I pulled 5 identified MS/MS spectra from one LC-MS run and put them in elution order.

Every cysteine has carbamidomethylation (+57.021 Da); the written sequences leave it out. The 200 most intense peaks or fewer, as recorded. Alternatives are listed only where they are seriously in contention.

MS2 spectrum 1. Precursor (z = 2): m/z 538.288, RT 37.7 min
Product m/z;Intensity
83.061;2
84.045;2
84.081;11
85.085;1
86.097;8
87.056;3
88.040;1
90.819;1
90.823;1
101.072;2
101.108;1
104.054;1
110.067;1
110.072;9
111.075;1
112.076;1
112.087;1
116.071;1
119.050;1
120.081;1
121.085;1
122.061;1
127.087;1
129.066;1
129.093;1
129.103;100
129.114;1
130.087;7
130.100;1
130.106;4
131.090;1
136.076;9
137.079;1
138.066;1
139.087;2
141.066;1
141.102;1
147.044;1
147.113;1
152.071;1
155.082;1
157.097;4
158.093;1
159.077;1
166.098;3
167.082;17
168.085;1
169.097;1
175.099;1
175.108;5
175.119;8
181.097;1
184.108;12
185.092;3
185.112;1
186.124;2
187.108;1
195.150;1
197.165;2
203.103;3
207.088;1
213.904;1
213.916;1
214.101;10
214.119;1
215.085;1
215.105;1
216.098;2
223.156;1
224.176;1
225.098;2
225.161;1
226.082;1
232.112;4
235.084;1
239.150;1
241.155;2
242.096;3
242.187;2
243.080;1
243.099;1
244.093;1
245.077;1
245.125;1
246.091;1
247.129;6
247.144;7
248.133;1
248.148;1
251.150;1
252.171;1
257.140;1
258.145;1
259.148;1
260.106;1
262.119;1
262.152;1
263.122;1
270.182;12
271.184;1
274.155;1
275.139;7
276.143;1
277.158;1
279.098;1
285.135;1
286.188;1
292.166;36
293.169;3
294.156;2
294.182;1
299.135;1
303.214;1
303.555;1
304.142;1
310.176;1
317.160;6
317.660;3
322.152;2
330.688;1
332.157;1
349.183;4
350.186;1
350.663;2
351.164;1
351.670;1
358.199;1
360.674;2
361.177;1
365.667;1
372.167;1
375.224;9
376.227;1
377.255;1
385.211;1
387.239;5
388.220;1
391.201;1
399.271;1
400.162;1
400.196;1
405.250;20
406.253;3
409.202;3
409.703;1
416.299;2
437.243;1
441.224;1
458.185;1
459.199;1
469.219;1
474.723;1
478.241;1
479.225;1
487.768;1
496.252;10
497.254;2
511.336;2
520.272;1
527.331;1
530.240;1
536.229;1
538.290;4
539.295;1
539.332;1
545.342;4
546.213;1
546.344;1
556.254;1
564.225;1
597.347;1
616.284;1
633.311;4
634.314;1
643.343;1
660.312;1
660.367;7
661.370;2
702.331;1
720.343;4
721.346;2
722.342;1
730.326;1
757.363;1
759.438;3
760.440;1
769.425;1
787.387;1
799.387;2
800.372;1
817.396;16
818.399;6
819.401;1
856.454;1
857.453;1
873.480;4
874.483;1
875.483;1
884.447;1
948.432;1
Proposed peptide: TTNVDELKR
Confidence: probable
Close rivals: n/a
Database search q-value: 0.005; Source protein: Carbamate kinase 1 (arcC1, Q99UU0); Residues: 249-257; Measured neutral mass: 1074.561 Da
Annotation: Imm-E-H2O (84.05), Imm-K-NH3 (84.08), Imm-K-NH3 isotope (85.09), Imm-L/I (86.10), Imm-N (87.06), Imm-D (88.04), Imm-K (101.11), Imm-R-NH3 (112.09), Imm-R (129.11), y1-NH3+ (158.09), a2+ (175.11), y1+ (175.12), b2-H2O+ (185.09), b2+ (203.10), y2-NH3+ (286.19), b3-H2O+ (299.14), y2+ (303.21), y5++ (330.69), y3-NH3+ (399.27), y3+ (416.30), y7++ (437.24), y8++ (487.77), y4-H2O+ (527.33), precursor++ (538.29), y4+ (545.34), y4+ isotope (546.34), y5-NH3+ (643.34), y5+ (660.37), y5+ isotope (661.37), y6+ (759.44), y6+ isotope (760.44), y7-NH3+ (856.45), y7-NH3+ isotope (857.45), y7+ (873.48), y7+ isotope (874.48), y7+ 2nd isotope (875.48)
Another precursor seems to contribute: QMPSHFSSR [z=2] - b2+ (260.11), y2+ (262.15), y3+ (349.18), y4+ (496.25), y5+ (633.31), y6+ (720.34), y7+ (817.40), y8+ (948.43)

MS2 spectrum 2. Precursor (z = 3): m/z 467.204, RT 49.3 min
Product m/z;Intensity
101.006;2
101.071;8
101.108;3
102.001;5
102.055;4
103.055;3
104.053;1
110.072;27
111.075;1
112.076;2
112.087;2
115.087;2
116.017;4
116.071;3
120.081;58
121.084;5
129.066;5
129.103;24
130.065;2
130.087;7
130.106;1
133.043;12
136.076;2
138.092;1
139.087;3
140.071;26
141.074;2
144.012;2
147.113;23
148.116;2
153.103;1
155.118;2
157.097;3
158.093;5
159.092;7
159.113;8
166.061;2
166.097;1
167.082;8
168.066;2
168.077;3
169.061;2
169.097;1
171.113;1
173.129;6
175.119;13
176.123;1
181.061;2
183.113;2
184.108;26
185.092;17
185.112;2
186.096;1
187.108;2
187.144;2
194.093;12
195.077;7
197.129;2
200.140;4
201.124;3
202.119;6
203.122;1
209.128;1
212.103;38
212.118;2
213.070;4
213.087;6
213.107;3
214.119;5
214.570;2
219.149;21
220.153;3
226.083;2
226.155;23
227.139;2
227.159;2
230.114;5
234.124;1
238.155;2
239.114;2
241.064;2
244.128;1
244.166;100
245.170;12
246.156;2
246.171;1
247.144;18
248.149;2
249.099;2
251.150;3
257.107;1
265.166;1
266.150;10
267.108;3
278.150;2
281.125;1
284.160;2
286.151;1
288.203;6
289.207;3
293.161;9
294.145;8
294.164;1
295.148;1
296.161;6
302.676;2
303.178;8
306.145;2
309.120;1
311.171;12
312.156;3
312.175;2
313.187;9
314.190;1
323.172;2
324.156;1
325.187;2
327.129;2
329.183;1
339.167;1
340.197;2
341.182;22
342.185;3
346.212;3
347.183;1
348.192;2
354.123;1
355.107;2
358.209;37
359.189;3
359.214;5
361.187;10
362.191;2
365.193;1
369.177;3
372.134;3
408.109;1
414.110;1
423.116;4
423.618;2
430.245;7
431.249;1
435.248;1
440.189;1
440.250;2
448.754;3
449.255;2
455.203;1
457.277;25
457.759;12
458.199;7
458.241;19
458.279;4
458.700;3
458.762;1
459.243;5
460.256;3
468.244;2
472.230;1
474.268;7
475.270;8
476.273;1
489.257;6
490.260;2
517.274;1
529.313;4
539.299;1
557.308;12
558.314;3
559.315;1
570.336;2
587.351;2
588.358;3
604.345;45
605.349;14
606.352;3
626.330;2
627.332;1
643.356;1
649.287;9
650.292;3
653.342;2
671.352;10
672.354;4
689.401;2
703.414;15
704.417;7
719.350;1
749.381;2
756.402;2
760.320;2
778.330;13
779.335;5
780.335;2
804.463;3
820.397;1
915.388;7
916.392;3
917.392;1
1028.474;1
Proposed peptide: CPNIHECWGAR
Confidence: probable
Close rivals: n/a
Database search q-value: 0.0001; Source protein: Lipoyl synthase (lipA, P65285); Residues: 46-56; Measured neutral mass: 1398.590 Da
Annotation: Imm-E (102.06), Imm-H (110.07), Imm-H isotope (111.08), Imm-R-NH3 (112.09), a1+ (133.04), y1-NH3+ (158.09), Imm-W (159.09), y1+ (175.12), y1+ isotope (176.12), y2+ (246.16), y3-NH3+ (286.15), y3+ (303.18), b3-H2O+ (354.12), b3-NH3+ (355.11), b3+ (372.13), y7++ (458.20), y7++ isotope (458.70), y4-NH3+ (472.23), y4+ (489.26), y4+ isotope (490.26), y5+ (649.29), y5+ isotope (650.29), y6-H2O+ (760.32), y6+ (778.33), y6+ isotope (779.34), y6+ 2nd isotope (780.34), y7+ (915.39), y7+ isotope (916.39), y7+ 2nd isotope (917.39), y8+ (1028.47)
Another precursor seems to contribute: QTVFVNPK [z=2] - y1+ (147.11), b2+ (230.11), y2+ (244.17), b3+ (329.18), y3+ (358.21), y4+ (457.28), y5+ (604.35), y6+ (703.41), y7+ (804.46)

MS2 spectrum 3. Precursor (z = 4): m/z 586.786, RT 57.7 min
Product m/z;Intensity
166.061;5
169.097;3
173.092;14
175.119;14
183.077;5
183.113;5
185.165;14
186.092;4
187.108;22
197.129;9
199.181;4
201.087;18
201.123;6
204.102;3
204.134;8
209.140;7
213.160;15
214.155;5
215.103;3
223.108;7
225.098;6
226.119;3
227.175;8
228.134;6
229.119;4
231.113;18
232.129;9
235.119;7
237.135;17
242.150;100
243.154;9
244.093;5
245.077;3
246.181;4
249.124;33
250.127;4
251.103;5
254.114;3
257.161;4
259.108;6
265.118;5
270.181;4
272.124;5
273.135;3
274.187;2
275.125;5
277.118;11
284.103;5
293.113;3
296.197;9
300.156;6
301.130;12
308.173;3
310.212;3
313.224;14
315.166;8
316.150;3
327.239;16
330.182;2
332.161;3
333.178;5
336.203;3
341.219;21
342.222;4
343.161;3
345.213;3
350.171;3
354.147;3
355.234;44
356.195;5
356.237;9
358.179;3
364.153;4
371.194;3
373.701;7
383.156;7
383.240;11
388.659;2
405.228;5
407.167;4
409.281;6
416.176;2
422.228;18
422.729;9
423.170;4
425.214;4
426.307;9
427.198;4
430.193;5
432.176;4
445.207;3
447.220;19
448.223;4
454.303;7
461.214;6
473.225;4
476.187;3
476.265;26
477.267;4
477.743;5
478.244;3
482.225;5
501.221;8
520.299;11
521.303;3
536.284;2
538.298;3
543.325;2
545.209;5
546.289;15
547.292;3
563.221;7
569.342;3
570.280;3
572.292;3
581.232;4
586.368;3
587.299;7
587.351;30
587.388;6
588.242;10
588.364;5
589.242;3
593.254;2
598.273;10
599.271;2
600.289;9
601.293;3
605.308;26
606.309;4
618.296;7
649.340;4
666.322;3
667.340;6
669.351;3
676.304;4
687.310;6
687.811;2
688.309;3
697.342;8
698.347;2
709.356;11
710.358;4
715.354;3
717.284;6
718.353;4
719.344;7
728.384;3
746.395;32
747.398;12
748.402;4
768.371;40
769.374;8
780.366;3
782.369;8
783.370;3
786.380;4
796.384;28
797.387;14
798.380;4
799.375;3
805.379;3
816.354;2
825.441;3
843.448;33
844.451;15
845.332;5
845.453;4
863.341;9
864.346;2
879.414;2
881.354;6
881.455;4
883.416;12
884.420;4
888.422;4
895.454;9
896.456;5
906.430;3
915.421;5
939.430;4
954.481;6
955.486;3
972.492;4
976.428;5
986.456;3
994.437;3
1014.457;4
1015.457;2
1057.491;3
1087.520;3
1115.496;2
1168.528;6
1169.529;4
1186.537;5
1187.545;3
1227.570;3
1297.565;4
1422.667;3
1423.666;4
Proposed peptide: SVEAAEVVHSTFDEPPEHHVK
Confidence: probable
Close rivals: n/a
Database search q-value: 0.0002; Measured neutral mass: 2343.115 Da
Annotation: b2-H2O+ (169.10), b2+ (187.11), y2+ (246.18), b3+ (316.15), y6++ (373.70), y3+ (383.24), y7++ (422.23), y7++ isotope (422.73), y8-H2O++ (477.74), y8-H2O++ isotope (478.24), y4+ (520.30), y4+ isotope (521.30), y5+ (649.34), y6-H2O+ (728.38), y6+ (746.40), y6+ isotope (747.40), y6+ 2nd isotope (748.40), y13++ (780.37), y7-H2O+ (825.44), y7+ (843.45), y7+ isotope (844.45), y7+ 2nd isotope (845.45), y8-H2O+ (954.48), y8-H2O+ isotope (955.49), y8+ (972.49), y9+ (1087.52), y12+ (1422.67), y12+ isotope (1423.67)

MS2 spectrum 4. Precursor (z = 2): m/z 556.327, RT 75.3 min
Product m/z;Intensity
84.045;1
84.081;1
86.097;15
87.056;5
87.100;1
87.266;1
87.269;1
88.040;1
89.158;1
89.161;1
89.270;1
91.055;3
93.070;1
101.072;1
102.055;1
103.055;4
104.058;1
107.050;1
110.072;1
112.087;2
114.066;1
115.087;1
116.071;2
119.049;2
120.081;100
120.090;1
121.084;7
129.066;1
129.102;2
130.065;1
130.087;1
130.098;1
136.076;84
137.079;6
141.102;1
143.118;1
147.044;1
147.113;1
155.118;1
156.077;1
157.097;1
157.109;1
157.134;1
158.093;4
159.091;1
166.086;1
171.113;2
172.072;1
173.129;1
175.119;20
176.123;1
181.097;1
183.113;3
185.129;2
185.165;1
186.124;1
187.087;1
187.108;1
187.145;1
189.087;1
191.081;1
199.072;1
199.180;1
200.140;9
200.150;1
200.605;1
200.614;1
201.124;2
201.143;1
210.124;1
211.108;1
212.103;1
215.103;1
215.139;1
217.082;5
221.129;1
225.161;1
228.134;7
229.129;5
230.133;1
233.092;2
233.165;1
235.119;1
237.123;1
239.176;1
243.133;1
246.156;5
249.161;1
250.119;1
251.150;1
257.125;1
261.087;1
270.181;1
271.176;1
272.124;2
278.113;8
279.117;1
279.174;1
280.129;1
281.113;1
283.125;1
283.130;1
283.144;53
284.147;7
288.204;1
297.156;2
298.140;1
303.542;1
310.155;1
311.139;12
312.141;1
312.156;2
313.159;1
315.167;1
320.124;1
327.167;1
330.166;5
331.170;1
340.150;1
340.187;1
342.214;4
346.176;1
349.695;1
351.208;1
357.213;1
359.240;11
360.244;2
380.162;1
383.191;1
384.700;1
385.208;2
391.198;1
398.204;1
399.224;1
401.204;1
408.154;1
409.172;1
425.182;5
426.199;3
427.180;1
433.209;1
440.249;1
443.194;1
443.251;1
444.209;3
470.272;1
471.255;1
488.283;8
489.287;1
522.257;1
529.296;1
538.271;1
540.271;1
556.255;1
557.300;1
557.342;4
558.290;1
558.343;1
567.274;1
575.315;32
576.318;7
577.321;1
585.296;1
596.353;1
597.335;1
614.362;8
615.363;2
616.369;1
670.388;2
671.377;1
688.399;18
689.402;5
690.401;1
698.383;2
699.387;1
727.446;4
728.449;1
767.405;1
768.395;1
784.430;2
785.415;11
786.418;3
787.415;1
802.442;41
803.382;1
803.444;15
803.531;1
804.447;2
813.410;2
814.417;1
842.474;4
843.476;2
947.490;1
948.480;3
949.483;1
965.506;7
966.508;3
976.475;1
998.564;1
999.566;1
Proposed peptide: LGVDLGPTAIR
Confidence: probable
Close rivals: n/a
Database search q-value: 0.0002; Source protein: Arginase (arg, P60087); Residues: 21-31; Measured neutral mass: 1110.639 Da
Annotation: Imm-L/I (86.10), Imm-L/I isotope (87.10), Imm-D (88.04), Imm-R-NH3 (112.09), a2+ (143.12), y1-H2O+ (157.11), y1-NH3+ (158.09), b2+ (171.11), y1+ (175.12), y1+ isotope (176.12), b3+ (270.18), y2-NH3+ (271.18), y5++ (279.17), y2+ (288.20), y3-NH3+ (342.21), a4+ (357.21), y3+ (359.24), y3+ isotope (360.24), b4+ (385.21), y6-H2O+ (596.35), y6-NH3+ (597.34), y6+ (614.36), y6+ isotope (615.36), y6+ 2nd isotope (616.37), y7+ (727.45), y7+ isotope (728.45), y8+ (842.47), y8+ isotope (843.48), y10+ (998.56), y10+ isotope (999.57)
Another precursor seems to contribute: FYNLSEIAR [z=2] - y2+ (246.16), b2+ (311.14), b3+ (425.18), y4+ (488.28), y5+ (575.32), y6+ (688.40), y7+ (802.44), y8+ (965.51)

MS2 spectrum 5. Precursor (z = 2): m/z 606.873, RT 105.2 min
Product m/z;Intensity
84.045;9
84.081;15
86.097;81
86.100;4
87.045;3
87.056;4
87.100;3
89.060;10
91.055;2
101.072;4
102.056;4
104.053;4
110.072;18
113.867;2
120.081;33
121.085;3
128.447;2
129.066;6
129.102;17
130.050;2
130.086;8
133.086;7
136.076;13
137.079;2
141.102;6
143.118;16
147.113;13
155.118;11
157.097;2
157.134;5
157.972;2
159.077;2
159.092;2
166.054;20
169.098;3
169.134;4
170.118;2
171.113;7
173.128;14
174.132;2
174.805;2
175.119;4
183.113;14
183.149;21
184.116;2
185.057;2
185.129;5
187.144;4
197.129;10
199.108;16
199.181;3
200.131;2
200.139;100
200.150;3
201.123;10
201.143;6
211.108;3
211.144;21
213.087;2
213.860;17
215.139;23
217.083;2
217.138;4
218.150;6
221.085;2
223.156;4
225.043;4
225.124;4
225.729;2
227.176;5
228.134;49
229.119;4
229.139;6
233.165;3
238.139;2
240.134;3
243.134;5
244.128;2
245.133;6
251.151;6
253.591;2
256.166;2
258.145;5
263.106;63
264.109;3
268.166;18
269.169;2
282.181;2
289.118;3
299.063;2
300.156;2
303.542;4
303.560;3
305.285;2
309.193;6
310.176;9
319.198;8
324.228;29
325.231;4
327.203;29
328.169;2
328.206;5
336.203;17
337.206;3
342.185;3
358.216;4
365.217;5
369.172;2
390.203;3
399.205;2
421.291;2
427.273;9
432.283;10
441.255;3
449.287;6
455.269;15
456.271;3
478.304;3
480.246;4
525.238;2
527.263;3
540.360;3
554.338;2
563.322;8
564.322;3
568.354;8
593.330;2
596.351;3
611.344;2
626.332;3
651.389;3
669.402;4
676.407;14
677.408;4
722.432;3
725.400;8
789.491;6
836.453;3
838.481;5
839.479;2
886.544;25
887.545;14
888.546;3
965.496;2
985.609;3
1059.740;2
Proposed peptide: NLVPILMLTAK
Confidence: confident
Close rivals: n/a
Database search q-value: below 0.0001; Measured neutral mass: 1211.731 Da
Annotation: Imm-K-NH3 (84.08), Imm-L/I (86.10), a1+ (87.06), Imm-M (104.05), y1-H2O+ (129.10), y1-NH3+ (130.09), y1+ (147.11), a2+ (200.14), y2-NH3+ (201.12), a2+ isotope (201.14), b2-NH3+ (211.11), y2+ (218.15), b2+ (228.13), b2+ isotope (229.14), b3-H2O+ (309.19), b3-NH3+ (310.18), y3+ (319.20), int(PIL) (324.23), int(PIL) isotope (325.23), b3+ (327.20), b3+ isotope (328.21), int(ILM) (358.22), y4+ (432.28), int(PILM) (455.27), int(PILM) isotope (456.27), y5+ (563.32), y5+ isotope (564.32), int(PILML) (568.35), int(PILMLT) (669.40), y6+ (676.41), y6+ isotope (677.41), y7+ (789.49), y8+ (886.54), y8+ isotope (887.55), y8+ 2nd isotope (888.55), y9+ (985.61)
Another precursor seems to contribute: EIGISLLEEDKIDFAK [z=3] - b2+ (243.13), b3+ (300.16), y3+ (365.22), y4+ (480.25), y5+ (593.33), y7+ (836.45), y8+ (965.50)

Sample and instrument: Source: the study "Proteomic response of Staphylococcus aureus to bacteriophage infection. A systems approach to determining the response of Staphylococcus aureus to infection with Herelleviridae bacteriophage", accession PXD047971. Taxonomy: Staphylococcus aureus. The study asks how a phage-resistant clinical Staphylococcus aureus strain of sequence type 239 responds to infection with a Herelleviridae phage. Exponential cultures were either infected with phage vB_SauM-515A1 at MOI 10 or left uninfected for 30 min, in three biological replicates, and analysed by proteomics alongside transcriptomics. The sample: strain: SA191REV (sequence type 239); material: cells; medium: LB. Peptides were generated by digestion with trypsin. Instrument = Q Exactive HF.